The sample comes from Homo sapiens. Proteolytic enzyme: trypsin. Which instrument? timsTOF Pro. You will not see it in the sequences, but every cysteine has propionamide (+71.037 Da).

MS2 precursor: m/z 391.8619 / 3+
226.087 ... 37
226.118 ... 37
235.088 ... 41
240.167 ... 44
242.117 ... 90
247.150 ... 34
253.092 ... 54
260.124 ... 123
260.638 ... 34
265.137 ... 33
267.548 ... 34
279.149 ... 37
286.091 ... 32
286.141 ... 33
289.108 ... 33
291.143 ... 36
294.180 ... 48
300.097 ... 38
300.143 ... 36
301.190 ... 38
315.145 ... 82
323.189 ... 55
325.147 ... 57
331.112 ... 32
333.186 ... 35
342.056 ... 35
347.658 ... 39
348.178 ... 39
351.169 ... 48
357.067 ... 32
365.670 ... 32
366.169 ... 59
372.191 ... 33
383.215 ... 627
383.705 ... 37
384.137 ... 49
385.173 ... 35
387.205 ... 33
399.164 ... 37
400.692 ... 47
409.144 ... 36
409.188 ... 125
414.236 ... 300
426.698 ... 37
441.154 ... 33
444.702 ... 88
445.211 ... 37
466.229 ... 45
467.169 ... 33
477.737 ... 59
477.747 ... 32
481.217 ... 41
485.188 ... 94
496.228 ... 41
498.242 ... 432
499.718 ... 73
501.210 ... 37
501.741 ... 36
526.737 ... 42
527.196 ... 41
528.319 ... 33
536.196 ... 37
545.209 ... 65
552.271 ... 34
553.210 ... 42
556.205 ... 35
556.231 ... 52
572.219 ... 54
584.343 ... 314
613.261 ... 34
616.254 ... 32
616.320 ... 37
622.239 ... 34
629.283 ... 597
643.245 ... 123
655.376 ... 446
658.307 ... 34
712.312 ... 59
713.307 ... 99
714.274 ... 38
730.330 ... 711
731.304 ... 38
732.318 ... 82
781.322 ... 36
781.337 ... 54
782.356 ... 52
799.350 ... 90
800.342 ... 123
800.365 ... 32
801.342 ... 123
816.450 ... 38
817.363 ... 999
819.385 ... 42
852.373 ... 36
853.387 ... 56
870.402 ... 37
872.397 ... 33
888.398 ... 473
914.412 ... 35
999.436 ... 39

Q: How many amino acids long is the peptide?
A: Residue count: 11.

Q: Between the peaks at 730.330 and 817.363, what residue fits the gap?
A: The step is 87.033; serine (S) has residue mass 87.032 and matches it.

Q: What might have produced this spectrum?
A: LATASTMDHAR
How sure: 99%

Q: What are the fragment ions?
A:
383.215 y3
498.242 y4
629.283 y5
315.145 y5 2+
730.330 y6
365.670 y6 2+
817.363 y7
409.188 y7 2+
888.398 y8
444.702 y8 2+
481.217 y4-NH3
713.307 y6-NH3
799.350 y7-H2O
800.342 y7-NH3
253.092 int(DH)
260.124 int(TAS)
384.137 int(MDH)
801.342 y7-NH3 M+1